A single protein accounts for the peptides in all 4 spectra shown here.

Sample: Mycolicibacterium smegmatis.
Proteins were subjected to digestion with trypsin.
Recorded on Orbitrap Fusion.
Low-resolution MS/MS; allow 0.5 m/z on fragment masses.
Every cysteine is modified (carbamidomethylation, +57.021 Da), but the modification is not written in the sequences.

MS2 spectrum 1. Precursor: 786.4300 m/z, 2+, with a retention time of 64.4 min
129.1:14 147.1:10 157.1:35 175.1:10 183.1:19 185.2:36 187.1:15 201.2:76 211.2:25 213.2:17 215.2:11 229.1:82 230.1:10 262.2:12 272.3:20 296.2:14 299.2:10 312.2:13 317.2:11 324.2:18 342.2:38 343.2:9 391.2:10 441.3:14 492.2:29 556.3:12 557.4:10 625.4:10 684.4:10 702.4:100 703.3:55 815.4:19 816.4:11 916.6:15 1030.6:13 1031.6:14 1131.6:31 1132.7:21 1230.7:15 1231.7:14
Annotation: 147.1 [y1 +K] | 262.2 [y2 +D] | 391.2 [y3 +E] | 492.2 [y4 +T] | 702.4 [y6 +PI] | 815.4 [y7 +L] | 916.6 [y8 +T] | 1030.6 [y9 +N] | 1131.6 [y10 +T] | 1230.7 [y11 +V] | 229.1 [b2 +EV] | 342.2 [b3 +I] | 441.3 [b4 +V] | 129.1 [y1-H2O] | 684.4 [y6-H2O] | 211.2 [b2-H2O] | 324.2 [b3-H2O] | 201.2 [a2] | 703.3 [y6 isotope] | 816.4 [y7 isotope] | 1132.7 [y10 isotope] | 1231.7 [y11 isotope]
Assignment: EVIVTNTLPITEDK, 99%

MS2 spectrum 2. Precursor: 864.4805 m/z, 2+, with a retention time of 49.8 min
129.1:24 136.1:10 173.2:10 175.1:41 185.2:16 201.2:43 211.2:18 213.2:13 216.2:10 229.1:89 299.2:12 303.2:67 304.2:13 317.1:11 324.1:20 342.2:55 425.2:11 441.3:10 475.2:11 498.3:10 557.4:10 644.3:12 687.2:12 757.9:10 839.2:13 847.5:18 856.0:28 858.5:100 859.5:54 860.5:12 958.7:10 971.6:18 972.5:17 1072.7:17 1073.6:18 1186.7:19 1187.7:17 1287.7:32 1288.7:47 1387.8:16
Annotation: 175.1 [y1 +R] | 303.2 [y2 +K] | 858.5 [y7] | 971.6 [y8 +L] | 1072.7 [y9 +T] | 1186.7 [y10 +N] | 1287.7 [y11 +T] | 644.3 [y11++] | 229.1 [b2 +EV] | 342.2 [b3 +I] | 441.3 [b4 +V] | 211.2 [b2-H2O] | 324.1 [b3-H2O] | 201.2 [a2] | 859.5 [y7 isotope] | 1187.7 [y10 isotope]
Assignment: EVIVTNTLPITEDKR, 99%

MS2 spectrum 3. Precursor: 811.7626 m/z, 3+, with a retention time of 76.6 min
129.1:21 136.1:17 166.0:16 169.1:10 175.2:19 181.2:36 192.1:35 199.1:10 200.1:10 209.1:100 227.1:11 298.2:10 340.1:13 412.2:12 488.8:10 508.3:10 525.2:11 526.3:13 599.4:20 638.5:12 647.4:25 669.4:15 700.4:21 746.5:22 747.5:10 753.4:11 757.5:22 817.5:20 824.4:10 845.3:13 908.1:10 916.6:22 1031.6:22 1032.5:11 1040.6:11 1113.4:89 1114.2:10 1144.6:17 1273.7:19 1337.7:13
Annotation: 175.2 [y1 +R] | 647.4 [y6] | 746.5 [y7 +V] | 817.5 [y8 +A] | 916.6 [y9 +V] | 1031.6 [y10 +D] | 1144.6 [y11 +L] | 1273.7 [y12 +E] | 908.1 [y17++] | 1113.4 [y21++] | 209.1 [b2 +AH] | 181.2 [a2] | 747.5 [y7 isotope]
Assignment: AHPELADQVAKELDVAVTAQTAR, 99%

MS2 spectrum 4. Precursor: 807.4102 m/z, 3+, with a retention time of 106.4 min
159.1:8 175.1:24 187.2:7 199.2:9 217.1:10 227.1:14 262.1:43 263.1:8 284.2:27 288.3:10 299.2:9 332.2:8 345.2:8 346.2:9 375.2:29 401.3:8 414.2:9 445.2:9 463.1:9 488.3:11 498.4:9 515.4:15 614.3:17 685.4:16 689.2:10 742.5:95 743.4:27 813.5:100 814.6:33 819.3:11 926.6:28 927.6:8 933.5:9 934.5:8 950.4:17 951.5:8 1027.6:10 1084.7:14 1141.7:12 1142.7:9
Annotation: 175.1 [y1 +R] | 288.3 [y2 +L] | 401.3 [y3 +L] | 515.4 [y4 +N] | 614.3 [y5 +V] | 685.4 [y6 +A] | 742.5 [y7 +G] | 813.5 [y8 +A] | 926.6 [y9 +I] | 1027.6 [y10 +T] | 1084.7 [y11 +G] | 1141.7 [y12 +G] | 262.1 [b2 +TC] | 375.2 [b3 +I] | 488.3 [b4 +L] | 819.3 [b7 +TDD] | 950.4 [b8 +M] | 743.4 [y7 isotope] | 814.6 [y8 isotope] | 927.6 [y9 isotope] | 951.5 [b8 isotope] | 1142.7 [y12 isotope]
Assignment: TCILTDDMIDTGGTIAGAVNLLR, 99%

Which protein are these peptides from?
Ribose-phosphate pyrophosphokinase (prs, I7FK71).

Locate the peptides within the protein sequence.
AHPELADQVAKELDVAVTAQTAR (19-41), TCILTDDMIDTGGTIAGAVNLLR (225-247), EVIVTNTLPITEDK (278-291), EVIVTNTLPITEDKR (278-292).

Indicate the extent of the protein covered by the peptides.
19% of the sequence (61 out of 326 residues).